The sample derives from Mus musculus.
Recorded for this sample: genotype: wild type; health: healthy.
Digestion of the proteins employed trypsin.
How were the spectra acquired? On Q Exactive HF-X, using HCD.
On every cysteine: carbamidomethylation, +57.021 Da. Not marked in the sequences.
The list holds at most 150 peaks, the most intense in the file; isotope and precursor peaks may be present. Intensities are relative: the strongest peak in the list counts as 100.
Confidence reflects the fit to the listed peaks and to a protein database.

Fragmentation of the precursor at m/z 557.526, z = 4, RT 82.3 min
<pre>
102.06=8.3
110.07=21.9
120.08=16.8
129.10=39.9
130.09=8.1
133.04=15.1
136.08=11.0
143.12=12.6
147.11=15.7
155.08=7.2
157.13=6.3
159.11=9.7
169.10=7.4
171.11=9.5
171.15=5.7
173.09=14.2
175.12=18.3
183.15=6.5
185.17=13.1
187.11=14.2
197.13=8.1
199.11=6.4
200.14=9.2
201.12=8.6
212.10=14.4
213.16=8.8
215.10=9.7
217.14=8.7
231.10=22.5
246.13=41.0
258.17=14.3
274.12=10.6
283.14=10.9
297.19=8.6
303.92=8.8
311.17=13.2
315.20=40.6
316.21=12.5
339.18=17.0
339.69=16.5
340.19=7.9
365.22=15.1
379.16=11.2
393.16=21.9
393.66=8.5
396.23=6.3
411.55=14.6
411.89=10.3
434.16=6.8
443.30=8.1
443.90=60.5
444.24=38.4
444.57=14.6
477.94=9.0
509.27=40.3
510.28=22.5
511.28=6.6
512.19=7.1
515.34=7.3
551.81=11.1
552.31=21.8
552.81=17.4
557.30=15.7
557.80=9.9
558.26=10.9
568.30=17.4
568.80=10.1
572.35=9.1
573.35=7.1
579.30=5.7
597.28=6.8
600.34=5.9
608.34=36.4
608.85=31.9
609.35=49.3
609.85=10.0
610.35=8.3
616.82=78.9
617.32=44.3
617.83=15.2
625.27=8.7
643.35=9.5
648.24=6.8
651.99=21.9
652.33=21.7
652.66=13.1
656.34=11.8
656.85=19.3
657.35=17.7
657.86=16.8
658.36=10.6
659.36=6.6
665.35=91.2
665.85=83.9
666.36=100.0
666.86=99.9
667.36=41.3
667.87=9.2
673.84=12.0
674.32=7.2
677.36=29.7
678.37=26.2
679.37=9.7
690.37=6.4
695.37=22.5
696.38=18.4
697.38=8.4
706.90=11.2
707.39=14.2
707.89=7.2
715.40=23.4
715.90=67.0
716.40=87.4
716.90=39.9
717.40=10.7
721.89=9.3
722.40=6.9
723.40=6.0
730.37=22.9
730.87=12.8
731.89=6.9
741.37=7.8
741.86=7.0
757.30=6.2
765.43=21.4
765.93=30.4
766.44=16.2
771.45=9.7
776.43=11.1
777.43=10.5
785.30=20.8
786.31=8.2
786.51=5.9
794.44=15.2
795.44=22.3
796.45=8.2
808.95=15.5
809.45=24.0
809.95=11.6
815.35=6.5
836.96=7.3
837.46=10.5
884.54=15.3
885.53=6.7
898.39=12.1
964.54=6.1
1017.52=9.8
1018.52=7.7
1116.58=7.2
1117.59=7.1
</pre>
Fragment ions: 175.12 [y1 +R], 515.34 [y4 +ALR], 258.17 [y4^2+], 365.22 [y6^2+ +VD], 311.17 [y8^3+ +SD], 568.30 [y10^2+ +GF], 616.82 [y11^2+ +P], 411.55 [y11^3+], 665.35 [y12^2+ +P], 443.90 [y12^3+], 721.89 [y13^2+ +L], 651.99 [y17^3+], 274.12 [b2 +CL], 434.16 [b3 +C], 785.30 [b6 +VDH], 393.16 [b6^2+], 898.39 [b7 +L], 656.34 [y12-H2O^2+], 133.04 [a1], 246.13 [a2], 512.19 [int(CVDH)], 110.07 [H immonium], 120.08 [F immonium], 393.66 [b6^2+ M+1], 411.89 [y11^3+ M+1], 444.24 [y12^3+ M+1], 444.57 [y12^3+ M+2], 568.80 [y10^2+ M+1], 617.32 [y11^2+ M+1], 617.83 [y11^2+ M+2], 652.33 [y17^3+ M+1], 652.66 [y17^3+ M+2], 665.85 [y12^2+ M+1], 666.36 [y12^2+ M+2], 666.86 [y12^2+ M+3], 786.31 [b6 M+1]
Shortlist:
- CLCVDHLPPGFSDVDALRR (almost certain)
Formula: C95H151N29O29S2
Calculated mass: 2226.0674 Da
Bonds covered: 10 of 18
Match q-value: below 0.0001
Species: Mus musculus
Precursor neutral mass: 2226.075 Da
Further peaks fit a co-eluting peptide: VPTPNVSVVDLTCRLEKPAK, 4+, precursor 556.56. Ions: 147.11 [y1], 197.13 [b2], 315.20 [y3], 443.30 [y4], 509.27 [b5], 572.35 [y5], 608.34 [b6], 695.37 [b7], 794.44 [b8]